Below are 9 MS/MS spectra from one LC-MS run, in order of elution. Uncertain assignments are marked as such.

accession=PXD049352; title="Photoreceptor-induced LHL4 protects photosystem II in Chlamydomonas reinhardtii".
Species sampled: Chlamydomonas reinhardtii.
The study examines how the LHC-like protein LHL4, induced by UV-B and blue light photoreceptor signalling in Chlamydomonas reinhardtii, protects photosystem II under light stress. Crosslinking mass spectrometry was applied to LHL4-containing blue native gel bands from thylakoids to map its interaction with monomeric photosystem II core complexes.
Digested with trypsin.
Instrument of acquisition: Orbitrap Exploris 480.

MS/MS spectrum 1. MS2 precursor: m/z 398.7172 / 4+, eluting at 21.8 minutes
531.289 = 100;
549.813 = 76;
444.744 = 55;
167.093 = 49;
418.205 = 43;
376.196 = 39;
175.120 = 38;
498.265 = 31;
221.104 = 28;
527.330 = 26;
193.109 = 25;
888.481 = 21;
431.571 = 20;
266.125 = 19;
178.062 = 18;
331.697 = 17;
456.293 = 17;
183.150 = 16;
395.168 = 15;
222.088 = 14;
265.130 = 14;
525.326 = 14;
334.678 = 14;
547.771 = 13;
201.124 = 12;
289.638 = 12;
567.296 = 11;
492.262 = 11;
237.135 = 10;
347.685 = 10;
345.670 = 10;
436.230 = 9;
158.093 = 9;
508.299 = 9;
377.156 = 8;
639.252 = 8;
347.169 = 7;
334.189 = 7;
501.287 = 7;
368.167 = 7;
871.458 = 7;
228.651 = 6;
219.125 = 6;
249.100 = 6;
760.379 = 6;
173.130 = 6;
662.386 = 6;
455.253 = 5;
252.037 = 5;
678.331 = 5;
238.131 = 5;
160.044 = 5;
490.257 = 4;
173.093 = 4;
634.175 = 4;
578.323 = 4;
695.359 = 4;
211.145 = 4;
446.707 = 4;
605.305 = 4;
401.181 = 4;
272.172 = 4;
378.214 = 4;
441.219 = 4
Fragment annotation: 175.120 = y1 +R, 272.172 = y2 +P, 525.326 = y4 +PR, 662.386 = y5 +H, 331.697 = y5^2+, 888.481 = y7 +PE, 444.744 = y7^2+, 501.287 = y8^2+ +I, 549.813 = y9^2+ +P, 431.571 = y10^3+ +H(cam), 455.253 = y11^3+ +A, 498.265 = y12^3+ +E, 158.093 = y1-NH3, 508.299 = y4-NH3, 871.458 = y7-NH3, 436.230 = y7-NH3^2+, 201.124 = a2, 531.289 = parent^3+, 377.156 = internal EAH(cam)-H2O, 395.168 = internal EAH(cam)
Peptide: VEAH(cam)PIPEHPRPR - 55%; or VE(cam)AHPIPEHPRPR - 15%; or something unlisted - 30%
These differ only in where the modification sits.
Measured neutral mass: 1590.840 Da

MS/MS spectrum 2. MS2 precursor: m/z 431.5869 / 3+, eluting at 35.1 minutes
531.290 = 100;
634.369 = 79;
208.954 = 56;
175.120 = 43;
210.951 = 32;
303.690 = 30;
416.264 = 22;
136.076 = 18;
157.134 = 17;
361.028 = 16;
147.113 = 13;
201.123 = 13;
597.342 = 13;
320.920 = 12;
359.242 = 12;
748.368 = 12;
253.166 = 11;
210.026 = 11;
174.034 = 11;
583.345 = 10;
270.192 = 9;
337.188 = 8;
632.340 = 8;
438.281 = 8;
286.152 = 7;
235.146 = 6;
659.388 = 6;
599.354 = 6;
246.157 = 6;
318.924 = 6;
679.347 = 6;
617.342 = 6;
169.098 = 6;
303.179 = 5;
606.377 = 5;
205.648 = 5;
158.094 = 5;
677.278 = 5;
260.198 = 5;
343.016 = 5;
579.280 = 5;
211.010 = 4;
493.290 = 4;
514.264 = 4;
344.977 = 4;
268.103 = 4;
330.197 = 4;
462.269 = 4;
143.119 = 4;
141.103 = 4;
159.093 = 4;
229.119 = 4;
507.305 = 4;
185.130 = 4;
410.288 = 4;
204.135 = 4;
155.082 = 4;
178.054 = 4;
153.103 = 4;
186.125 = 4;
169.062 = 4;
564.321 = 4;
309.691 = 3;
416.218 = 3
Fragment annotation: 175.120 = y1 +R, 303.179 = y2 +Q, 416.264 = y3 +L, 531.290 = y4 +D, 659.388 = y5 +K, 330.197 = y5^2+, 270.192 = b2 +LR, 438.281 = b4 +PA, 634.369 = b6 +D(-h2o)V, 158.094 = y1-NH3, 286.152 = y2-NH3, 514.264 = y4-NH3, 253.166 = b2-NH3, 617.342 = b6-NH3, 410.288 = a4, 606.377 = a6, 141.103 = internal PA-CO, 169.062 = internal AD(-h2o), 169.098 = internal PA, 201.123 = internal DL-CO, 229.119 = internal DL
Peptide: LRPAD(-h2o)VKDLQR - 85%; or something unlisted - 15%
Modifications: dehydration on D5; Intensity explained: 47%; Measured neutral mass: 1291.739 Da; Stretches of unproven order: L1-R2, P3-A4, D5-V6

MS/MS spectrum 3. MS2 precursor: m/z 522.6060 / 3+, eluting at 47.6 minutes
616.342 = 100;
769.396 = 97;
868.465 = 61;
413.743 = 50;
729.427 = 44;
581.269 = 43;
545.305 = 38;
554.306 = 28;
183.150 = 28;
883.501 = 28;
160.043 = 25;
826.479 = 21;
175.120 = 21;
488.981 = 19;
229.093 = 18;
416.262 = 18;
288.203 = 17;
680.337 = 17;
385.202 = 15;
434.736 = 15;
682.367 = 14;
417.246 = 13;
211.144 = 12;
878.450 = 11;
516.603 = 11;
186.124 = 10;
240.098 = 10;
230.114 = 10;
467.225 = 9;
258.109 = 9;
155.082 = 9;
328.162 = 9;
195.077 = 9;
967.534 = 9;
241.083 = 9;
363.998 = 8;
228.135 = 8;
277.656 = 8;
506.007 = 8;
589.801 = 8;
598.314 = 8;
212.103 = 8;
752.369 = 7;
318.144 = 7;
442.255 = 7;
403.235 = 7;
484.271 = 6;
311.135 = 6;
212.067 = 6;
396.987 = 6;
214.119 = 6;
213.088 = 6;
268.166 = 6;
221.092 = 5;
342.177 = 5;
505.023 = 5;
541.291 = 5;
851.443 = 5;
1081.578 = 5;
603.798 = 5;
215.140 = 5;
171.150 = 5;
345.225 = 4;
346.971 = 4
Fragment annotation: 175.120 = y1 +R, 288.203 = y2 +L, 417.246 = y3 +E, 554.306 = y4 +H, 277.656 = y4^2+, 682.367 = y5 +Q, 769.396 = y6 +S, 385.202 = y6^2+, 868.465 = y7 +V, 434.736 = y7^2+, 967.534 = y8 +V, 484.271 = y8^2+, 1081.578 = y9 +N, 541.291 = y9^2+, 598.314 = y10^2+ +N, 258.109 = b2 +QE, 752.369 = y6-NH3, 851.443 = y7-NH3, 589.801 = y10-NH3^2+, 240.098 = b2-H2O, 241.083 = b2-NH3, 467.225 = b4-H2O, 581.269 = b5-H2O, 680.337 = b6-H2O, 230.114 = a2, 516.603 = parent-H2O^3+, 186.124 = internal NV-CO, 214.119 = internal NV, 228.135 = internal IN, 229.093 = internal NN, 328.162 = internal NNV, 342.177 = internal INN
Peptide: QEINNVVSQHELR - 99%
Modifications: none; Intensity explained: 50%; Measured neutral mass: 1564.796 Da; Stretches of unproven order: Q1-E2

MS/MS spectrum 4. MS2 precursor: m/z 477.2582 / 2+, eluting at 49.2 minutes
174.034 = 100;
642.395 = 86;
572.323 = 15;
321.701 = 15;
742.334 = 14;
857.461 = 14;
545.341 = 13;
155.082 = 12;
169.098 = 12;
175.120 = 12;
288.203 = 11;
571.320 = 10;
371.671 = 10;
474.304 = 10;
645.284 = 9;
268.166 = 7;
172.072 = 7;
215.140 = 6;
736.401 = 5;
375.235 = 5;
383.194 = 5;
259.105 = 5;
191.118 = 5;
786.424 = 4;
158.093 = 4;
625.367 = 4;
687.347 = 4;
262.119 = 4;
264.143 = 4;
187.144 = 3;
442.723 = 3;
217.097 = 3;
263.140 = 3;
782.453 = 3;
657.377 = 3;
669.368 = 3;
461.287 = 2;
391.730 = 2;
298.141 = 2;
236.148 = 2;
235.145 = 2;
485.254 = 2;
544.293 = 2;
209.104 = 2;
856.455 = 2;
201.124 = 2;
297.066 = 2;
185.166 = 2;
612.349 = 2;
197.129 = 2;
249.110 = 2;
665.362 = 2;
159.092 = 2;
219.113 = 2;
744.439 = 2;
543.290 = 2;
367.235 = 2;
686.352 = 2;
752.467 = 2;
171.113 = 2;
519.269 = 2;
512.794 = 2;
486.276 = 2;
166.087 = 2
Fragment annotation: 175.120 = y1 +R, 288.203 = y2 +L, 571.320 = y5 +PAD, 686.352 = y6 +D, 856.455 = y8 +GI, 155.082 = b2 +PG, 268.166 = b3 +I, 383.194 = b4 +D, 158.093 = y1-NH3
Peptide: PGIDPADLR - 75%; or something unlisted - 25%
Measured neutral mass: 952.502 Da

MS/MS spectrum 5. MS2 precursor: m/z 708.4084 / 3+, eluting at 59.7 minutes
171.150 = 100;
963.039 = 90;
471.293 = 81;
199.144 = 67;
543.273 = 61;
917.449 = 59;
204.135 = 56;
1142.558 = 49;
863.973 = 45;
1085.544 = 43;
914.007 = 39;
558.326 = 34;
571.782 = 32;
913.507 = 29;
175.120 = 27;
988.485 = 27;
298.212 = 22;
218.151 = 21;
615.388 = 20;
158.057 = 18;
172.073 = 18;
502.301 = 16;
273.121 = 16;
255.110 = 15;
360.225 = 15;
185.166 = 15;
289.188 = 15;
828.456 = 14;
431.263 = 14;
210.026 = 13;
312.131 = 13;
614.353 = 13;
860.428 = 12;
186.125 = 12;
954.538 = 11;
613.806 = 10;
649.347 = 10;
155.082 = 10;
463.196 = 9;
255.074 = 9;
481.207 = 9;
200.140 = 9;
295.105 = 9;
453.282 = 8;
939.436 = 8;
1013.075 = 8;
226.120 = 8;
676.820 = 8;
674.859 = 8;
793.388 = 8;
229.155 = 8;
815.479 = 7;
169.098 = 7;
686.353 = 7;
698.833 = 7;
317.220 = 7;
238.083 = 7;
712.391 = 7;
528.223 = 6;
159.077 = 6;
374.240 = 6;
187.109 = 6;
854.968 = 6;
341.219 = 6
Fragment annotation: 218.151 = y2 +AK, 289.188 = y3 +A, 360.225 = y4 +A, 431.263 = y5 +A, 502.301 = y6 +A, 615.388 = y7 +L, 828.456 = y16^2+, 863.973 = y17^2+ +A, 913.507 = y18^2+ +V, 963.039 = y19^2+ +V, 199.144 = b2 +VV, 298.212 = b3 +V, 200.140 = y2-H2O, 854.968 = y17-H2O^2+, 954.538 = y19-NH3^2+, 171.150 = a2, 914.007 = y18^2+ isotope
Peptide: VVVVAE(-h2o)TSEVKQEKLAAAAAK - 25%; or VVVVAETSE(-h2o)VKQEKLAAAAAK - 25%; or VVVVAETSEVKQE(-h2o)KLAAAAAK - 20%; or VVVVAETS(-h2o)EVKQEKLAAAAAK - 10%; or something unlisted - 20%
These differ only in where the modification sits.
Measured neutral mass: 2122.203 Da

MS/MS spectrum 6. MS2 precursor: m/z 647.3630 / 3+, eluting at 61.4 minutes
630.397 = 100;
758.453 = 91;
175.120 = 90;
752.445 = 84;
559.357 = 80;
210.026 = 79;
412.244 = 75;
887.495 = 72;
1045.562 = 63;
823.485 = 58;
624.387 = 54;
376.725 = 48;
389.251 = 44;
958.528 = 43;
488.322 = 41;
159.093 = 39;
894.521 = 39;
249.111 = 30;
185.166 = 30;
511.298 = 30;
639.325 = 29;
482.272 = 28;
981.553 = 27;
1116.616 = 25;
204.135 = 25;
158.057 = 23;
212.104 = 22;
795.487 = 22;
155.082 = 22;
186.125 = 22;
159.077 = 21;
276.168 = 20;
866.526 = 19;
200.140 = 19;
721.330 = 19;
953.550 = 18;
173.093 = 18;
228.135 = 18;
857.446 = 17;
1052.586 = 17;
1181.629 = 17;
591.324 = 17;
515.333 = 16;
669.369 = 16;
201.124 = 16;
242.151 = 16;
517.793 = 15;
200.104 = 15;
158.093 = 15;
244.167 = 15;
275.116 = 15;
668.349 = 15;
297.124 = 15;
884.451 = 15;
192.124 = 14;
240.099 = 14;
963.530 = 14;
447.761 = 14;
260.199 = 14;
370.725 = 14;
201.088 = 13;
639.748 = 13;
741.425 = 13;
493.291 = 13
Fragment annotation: 175.120 = y1 +R, 276.168 = y2 +T, 389.251 = y3 +L, 488.322 = y4 +V, 559.357 = y5 +A, 630.397 = y6 +A, 758.453 = y7 +Q, 887.495 = y8 +E, 958.528 = y9 +A, 1045.562 = y10 +S, 1116.616 = y11 +A, 511.298 = b5, 624.387 = b6 +L, 752.445 = b7 +Q, 376.725 = b7^2+, 823.485 = b8 +A, 412.244 = b8^2+, 894.521 = b9 +A, 447.761 = b9^2+, 981.553 = b10 +S, 1052.586 = b11 +A, 1181.629 = b12 +E, 591.324 = b12^2+, 158.093 = y1-NH3, 186.125 = y3-H2O^2+, 741.425 = y7-NH3, 370.725 = y7-H2O^2+, 493.291 = b5-H2O, 963.530 = b10-H2O, 482.272 = b10-H2O^2+, 517.793 = b11-H2O^2+, 795.487 = a8, 866.526 = a9, 953.550 = a10, 159.077 = internal AS, 173.093 = internal AE-CO, 200.104 = internal QA, 201.088 = internal AE, 201.124 = internal SL, 242.151 = internal LQ
Peptide: RPIGSLQAASAEQAAVLTR picked at isotope +1 - 99%
Modifications: none; Intensity explained: 73%; Measured neutral mass: 1939.067 Da (M+1 peak); Stretches of unproven order: R1-S5

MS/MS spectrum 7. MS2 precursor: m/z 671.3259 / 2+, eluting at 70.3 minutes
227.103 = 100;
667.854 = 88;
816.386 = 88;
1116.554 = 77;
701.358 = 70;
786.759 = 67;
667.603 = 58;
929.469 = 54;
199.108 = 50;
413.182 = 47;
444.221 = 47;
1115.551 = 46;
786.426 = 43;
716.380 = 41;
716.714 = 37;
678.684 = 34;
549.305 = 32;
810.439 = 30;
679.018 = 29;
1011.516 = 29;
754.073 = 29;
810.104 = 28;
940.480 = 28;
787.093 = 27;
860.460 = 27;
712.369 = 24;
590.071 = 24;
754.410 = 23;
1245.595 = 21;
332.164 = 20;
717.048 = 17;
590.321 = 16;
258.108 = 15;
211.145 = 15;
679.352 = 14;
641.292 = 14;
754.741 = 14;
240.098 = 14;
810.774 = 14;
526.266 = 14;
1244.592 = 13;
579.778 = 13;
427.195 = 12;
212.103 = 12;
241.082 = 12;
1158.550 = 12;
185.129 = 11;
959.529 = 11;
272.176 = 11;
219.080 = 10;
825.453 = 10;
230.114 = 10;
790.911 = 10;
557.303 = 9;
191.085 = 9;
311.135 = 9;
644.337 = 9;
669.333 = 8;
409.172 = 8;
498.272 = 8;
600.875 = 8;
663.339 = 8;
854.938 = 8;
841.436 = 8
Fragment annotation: 444.221 = y4, 557.303 = y5 +L, 644.337 = y6 +S, 701.358 = y7 +G, 816.386 = y8 +D, 929.469 = y9 +L, 1115.551 = y10 +W, 1244.592 = y11 +E, 227.103 = b2 +PE, 413.182 = b3 +W, 526.266 = b4 +L, 641.292 = b5 +D, 427.195 = y4-NH3, 199.108 = a2, 498.272 = a4
Peptide: PEWLDGSLPGDR - 99%
Modifications: none; Intensity explained: 34%; Measured neutral mass: 1340.637 Da; Stretches of unproven order: P9-R12

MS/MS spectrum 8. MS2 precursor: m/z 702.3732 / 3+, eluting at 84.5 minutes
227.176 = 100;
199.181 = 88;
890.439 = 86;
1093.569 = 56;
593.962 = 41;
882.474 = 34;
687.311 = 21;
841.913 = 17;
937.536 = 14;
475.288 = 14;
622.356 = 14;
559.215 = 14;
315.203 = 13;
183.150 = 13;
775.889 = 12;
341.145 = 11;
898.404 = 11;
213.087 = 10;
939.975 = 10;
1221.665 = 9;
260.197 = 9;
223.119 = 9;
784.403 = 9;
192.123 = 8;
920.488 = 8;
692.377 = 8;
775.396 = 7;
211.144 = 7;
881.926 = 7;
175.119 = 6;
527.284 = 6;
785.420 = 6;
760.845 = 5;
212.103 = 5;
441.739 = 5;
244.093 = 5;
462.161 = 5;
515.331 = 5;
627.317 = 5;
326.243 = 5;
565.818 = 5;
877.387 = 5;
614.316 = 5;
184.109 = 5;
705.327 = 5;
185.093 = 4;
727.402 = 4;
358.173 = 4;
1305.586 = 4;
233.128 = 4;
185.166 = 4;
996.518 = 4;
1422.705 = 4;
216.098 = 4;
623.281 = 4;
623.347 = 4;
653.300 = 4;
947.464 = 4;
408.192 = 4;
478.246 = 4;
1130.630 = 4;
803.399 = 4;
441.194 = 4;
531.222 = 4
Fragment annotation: 260.197 = y2 +LK, 475.288 = y4 +SQ, 622.356 = y5 +F, 785.420 = y6 +Y, 882.474 = y7 +P, 441.739 = y7^2+, 996.518 = y8 +N, 1093.569 = y9 +P, 1221.665 = y10 +K, 784.403 = y12^2+ +QW(diox), 841.913 = y13^2+ +D, 890.439 = y14^2+ +P, 593.962 = y14^3+, 939.975 = y15^2+ +V, 227.176 = b2 +LL, 326.243 = b3 +V, 1422.705 = y11-NH3, 775.396 = y12-H2O^2+, 775.889 = y12-NH3^2+, 881.926 = y14-NH3^2+, 199.181 = a2, 184.109 = internal PN-CO, 185.093 = internal PD-CO, 212.103 = internal PN, 213.087 = internal PD, 216.098 = internal SQ, 244.093 = internal DQ, 341.145 = internal PDQ, 408.192 = internal PYF, 462.161 = internal DQW(diox), 559.215 = internal PDQW(diox), 623.281 = internal PYFSQ, 687.311 = internal PDQW(diox)K
Peptide: LLVPDQW(diox)KPNPYFSQLK - 90%
Modifications: dioxidation on W7; Intensity explained: 77%; Measured neutral mass: 2104.098 Da; Stretches of unproven order: Q6-W7, S14-Q15, L16-K17

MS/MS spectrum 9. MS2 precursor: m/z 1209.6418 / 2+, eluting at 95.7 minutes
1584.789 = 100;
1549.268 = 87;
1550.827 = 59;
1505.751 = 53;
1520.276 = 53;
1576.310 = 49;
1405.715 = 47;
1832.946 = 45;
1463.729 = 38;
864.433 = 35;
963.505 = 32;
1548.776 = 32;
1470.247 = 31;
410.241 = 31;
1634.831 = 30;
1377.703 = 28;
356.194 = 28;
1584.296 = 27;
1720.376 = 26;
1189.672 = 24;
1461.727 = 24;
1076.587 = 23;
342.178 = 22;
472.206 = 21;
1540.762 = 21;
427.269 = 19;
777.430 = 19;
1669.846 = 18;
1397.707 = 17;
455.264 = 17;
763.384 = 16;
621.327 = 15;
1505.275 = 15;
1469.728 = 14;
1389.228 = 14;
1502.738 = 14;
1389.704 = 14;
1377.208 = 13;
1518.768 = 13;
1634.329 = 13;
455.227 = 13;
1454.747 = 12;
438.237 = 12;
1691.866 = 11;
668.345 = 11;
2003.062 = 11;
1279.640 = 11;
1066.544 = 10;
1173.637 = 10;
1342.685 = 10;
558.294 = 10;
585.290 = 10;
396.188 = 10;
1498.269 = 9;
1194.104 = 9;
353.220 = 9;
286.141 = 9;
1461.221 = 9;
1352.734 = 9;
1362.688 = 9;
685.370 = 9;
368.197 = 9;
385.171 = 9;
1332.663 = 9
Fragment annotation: nothing assigned
Peptide: none found
Measured neutral mass: 2417.269 Da